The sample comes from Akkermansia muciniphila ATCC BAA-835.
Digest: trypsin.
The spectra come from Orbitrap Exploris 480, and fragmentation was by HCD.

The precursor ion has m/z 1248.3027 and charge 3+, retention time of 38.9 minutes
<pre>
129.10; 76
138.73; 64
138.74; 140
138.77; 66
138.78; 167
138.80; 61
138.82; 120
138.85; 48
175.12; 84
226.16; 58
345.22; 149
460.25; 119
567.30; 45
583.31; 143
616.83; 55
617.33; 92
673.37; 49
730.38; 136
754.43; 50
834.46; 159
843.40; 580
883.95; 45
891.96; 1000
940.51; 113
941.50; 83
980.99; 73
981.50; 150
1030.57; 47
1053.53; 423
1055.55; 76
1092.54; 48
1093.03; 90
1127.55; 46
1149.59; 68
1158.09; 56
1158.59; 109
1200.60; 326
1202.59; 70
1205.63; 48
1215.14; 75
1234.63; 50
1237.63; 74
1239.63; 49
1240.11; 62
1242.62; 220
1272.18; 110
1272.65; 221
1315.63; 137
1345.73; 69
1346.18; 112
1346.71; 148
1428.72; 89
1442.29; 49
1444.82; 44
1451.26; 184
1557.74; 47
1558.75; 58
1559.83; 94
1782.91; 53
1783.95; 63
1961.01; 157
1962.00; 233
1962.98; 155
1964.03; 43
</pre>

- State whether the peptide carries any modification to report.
  No modification to report.

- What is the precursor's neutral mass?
  The neutral mass is 3741.886 Da, from (m/z − 1.00728) × 3.

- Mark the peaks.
  175.12 is y1+; 226.16 is internal-PK; 345.22 is y3+; 460.25 is y4+; 567.30 is b10++; 583.31 is internal-PKEID; 616.83 is b11++; 673.37 is b12++; 730.38 is internal-PKEIDF; 834.46 is b7+; 843.40 is y8+; 891.96 is y16++; 980.99 is b18++; 981.50 is b18++ iso1; 1030.57 is b9+; 1053.53 is y10+; 1092.54 is y20++; 1093.03 is y20++ iso1; 1149.59 is b21-NH3++; 1158.09 is b21++; 1158.59 is b21++ iso1; 1200.60 is y11+; 1205.63 is b22-H2O++; 1242.62 is prec-NH3+++; 1315.63 is y12+; 1345.73 is b12+; 1428.72 is y13+; 1444.82 is b13+; 1557.74 is y14+; 1558.75 is y14+ iso1; 1559.83 is b14+; 1782.91 is y16+; 1961.01 is b18+; 1962.00 is b18+ iso1

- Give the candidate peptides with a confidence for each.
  {"EAHRLNIPVCVLVDTNADPKEIDFPIPGNDDAVR": "99%"}

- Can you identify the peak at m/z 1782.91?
  The identity of the m/z 1782.91 peak is y16+: the last 16 residues (PKEIDFPIPGNDDAVR), charge 1+.

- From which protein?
  Small ribosomal subunit protein uS2 (rpsB, B2UPX6), residues 175 to 208.